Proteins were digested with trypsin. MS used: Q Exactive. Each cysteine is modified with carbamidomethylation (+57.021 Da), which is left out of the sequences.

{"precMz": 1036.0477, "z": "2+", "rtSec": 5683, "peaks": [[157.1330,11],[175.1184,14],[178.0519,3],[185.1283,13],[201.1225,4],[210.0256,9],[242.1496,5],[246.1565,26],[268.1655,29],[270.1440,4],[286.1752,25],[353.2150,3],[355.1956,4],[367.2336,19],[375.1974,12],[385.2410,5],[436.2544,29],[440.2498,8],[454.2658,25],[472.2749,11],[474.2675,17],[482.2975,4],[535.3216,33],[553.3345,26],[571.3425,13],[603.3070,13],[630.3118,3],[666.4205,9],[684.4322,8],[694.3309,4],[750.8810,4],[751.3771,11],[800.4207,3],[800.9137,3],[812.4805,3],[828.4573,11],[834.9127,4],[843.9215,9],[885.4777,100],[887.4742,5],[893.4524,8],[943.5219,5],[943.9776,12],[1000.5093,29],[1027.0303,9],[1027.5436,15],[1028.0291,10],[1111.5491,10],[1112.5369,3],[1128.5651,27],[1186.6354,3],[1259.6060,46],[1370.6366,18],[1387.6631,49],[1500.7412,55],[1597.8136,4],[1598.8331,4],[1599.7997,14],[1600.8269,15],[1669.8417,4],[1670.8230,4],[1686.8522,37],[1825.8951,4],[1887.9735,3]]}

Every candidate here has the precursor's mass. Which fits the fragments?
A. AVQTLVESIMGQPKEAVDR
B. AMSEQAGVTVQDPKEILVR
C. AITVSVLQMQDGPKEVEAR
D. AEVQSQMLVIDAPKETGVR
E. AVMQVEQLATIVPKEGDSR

Choice C (AITVSVLQMQDGPKEVEAR). b and y ions matched in the spectrum: 3 for A, 2 for B, 31 for C, 2 for D and 4 for E.

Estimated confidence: near certain
Assignments:
157.1330  a2
175.1184  y1
185.1283  b2
201.1225  internal TV
242.1496  internal LQ
246.1565  y2
268.1655  b3-H2O
286.1752  b3
355.1956  internal PKE
367.2336  b4-H2O
375.1974  y3
385.2410  b4
454.2658  b5-H2O
472.2749  b5
474.2675  y4
553.3345  b6-H2O
571.3425  b6
603.3070  y5
630.3118  y11++
666.4205  b7-H2O
684.4322  b7
694.3309  y12++
750.8810  y13++
800.4207  y14++
812.4805  b8
828.4573  y7
834.9127  y15-H2O++
843.9215  y15++
885.4777  y8
893.4524  y16++
943.5219  b9
943.9776  y17++
1000.5093  y9
1027.0303  precursor-H2O++
1027.5436  precursor-NH3++
1111.5491  y10-NH3
1128.5651  y10
1186.6354  b11
1259.6060  y11
1370.6366  y12-NH3
1387.6631  y12
1500.7412  y13
1597.8136  b15
1599.7997  y14
1669.8417  y15-NH3
1686.8522  y15